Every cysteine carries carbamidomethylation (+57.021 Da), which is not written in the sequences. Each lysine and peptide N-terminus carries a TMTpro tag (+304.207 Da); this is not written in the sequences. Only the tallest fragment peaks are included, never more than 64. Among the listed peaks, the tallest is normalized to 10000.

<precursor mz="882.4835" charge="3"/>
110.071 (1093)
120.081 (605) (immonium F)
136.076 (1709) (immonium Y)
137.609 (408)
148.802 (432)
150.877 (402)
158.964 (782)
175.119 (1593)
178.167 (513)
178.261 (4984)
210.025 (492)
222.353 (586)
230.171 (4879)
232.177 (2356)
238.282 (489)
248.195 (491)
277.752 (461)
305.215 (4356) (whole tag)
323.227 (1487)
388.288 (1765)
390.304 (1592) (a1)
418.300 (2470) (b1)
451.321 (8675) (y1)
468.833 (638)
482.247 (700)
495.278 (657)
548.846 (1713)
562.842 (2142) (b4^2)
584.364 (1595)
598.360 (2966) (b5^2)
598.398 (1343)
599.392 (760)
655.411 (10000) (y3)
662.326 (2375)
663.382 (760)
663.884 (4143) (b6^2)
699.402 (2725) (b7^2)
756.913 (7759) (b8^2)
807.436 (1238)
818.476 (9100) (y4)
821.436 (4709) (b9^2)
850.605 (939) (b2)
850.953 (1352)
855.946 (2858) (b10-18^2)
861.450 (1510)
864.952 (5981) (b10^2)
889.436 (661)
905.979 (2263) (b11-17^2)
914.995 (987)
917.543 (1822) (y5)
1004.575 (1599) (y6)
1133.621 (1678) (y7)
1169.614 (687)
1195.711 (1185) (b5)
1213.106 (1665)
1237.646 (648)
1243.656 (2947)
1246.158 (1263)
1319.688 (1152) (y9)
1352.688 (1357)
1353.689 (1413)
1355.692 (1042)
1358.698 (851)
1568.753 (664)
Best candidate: IKNCAMADESVYGFK
P(correct): 99%
Modified residues: only the fixed ones
Molecular formula: C99[13C]21H192N22[15N]6O33S2
Explained intensity: 61%
Bond coverage: 12 of 14
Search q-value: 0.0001
Taxon: Mus musculus
Observed mass: 2644.429 Da
Residues the ladder does not order: N3-C4, G13-F14

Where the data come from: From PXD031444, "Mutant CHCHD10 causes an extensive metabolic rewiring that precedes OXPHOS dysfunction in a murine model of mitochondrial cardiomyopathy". The sample was taken from Mus musculus. Recorded for this sample: material: heart. The protease used was trypsin. Fragmentation by HCD; spectra measured on Orbitrap Fusion Lumos.